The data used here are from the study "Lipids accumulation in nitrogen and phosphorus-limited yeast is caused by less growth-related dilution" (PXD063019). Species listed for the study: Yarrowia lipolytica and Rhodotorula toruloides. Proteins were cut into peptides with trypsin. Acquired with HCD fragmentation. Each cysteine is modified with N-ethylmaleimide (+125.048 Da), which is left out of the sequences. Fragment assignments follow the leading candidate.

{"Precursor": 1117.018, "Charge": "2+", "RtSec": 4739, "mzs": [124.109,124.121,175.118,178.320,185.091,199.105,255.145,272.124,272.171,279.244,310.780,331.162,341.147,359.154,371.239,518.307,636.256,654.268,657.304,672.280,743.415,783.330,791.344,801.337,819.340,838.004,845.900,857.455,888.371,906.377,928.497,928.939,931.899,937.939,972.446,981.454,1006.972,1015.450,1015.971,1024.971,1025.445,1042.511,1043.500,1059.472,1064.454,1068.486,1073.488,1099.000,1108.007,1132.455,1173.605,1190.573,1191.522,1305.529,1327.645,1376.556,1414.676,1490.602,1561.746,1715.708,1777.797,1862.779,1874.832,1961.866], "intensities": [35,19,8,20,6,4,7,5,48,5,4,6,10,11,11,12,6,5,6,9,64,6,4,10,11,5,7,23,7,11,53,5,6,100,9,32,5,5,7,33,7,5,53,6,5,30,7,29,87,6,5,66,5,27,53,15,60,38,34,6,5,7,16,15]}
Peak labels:
175.12: y1
185.09: b2
255.15: y2-NH3
272.12: b3
272.17: y2
341.15: b4-H2O
359.15: b4
371.24: y3
518.31: y4
654.27: b7-H2O
672.28: b7
743.42: y6
801.34: b8-H2O
819.34: b8
845.90: y14(2+)
857.46: y7
888.37: b9-H2O
906.38: b9
928.50: y8
928.94: y16-H2O(2+)
931.90: b17(2+)
937.94: y16(2+)
972.45: y17-H2O(2+)
981.45: y17(2+)
1015.97: y18-H2O(2+)
1024.97: y18(2+)
1059.47: y19-H2O(2+)
1068.49: y19(2+)
1108.01: p-H2O(2+)
1190.57: y10
1305.53: b12
1327.65: y11
1376.56: b13
1414.68: y12
1490.60: b14
1561.75: y13
1715.71: b16
1777.80: y15
1862.78: b17
1961.87: b18
Leading candidate: PSSSPSEFSHFDANPQFVPR, probability 0.99
Modifications: none
Formula: C100H141N27O32
Share of listed intensity explained: 78%
Backbone bonds with an ion: 17 of 19
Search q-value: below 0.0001
Observed mass: 2232.021 Da
Specificity: one end was not made by the enzyme
Residues whose order the peaks leave open: F11-D12, P15-Q16